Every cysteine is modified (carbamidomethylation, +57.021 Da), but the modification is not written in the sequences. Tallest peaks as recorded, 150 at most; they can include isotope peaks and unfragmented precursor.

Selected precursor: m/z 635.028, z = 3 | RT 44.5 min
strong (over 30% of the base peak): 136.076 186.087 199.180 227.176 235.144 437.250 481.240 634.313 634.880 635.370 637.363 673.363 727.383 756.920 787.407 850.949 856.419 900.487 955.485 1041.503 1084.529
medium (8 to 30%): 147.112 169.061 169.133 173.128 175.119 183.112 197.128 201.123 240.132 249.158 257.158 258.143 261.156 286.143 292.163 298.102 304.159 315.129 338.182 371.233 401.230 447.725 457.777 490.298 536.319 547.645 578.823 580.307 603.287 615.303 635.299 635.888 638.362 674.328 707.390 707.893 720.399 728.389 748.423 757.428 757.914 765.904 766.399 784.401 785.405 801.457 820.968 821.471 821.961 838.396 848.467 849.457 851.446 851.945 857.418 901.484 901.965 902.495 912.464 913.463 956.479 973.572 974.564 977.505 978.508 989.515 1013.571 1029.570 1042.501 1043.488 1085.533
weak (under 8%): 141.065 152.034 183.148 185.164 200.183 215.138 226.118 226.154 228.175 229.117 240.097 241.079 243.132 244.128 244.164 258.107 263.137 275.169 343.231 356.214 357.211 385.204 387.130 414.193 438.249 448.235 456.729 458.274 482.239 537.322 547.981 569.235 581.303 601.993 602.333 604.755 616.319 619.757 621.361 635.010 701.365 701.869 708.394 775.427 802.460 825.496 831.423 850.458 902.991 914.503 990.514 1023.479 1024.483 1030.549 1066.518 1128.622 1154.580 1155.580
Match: VYKVGDIVDIKGNGAVQK (0.99)
Chemical formula: C85H143N23O26; Calculated mass: 1902.0575 Da; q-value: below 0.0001
Fragment ions:
* 147.11 = y1
* 275.17 = y2
* 673.36 = y7
* 801.46 = y8
* 401.23 = y8++
* 457.78 = y9++
* 1029.57 = y10
* 1128.62 = y11
* 621.36 = y12++
* 707.39 = y14++
* 756.92 = y15++
* 820.97 = y16++
* 547.65 = y16+++
* 263.14 = b2
* 490.30 = b4
* 775.43 = b7
* 989.52 = b9
* 257.16 = y2-H2O
* 258.14 = y2-NH3
* 357.21 = y3-NH3
* 748.42 = y15-NH3++
* 235.14 = a2
* 385.20 = int(VGDI)
* 136.08 = Imm-Y
* 547.98 = y16+++ isotope
* 707.89 = y14++ isotope
* 708.39 = y14++ 2nd isotope
* 757.43 = y15++ isotope
* 802.46 = y8 isotope
* 821.47 = y16++ isotope
* 990.51 = b9 isotope
Likely also present: ILEQM[Oxidation]TVVYR (2+, m/z 634.34): y1 175.12, b2 227.18, y2 338.18, b3 356.21, y3 437.25, y4 536.32, y5 637.36, y6 784.40, b7 831.42, y7 912.46, y8 1041.50, y9 1154.58

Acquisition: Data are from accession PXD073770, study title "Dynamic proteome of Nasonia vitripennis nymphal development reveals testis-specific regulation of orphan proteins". Sample: Nasonia vitripennis. Proteolysis: trypsin. Acquisition was done on Q Exactive HF.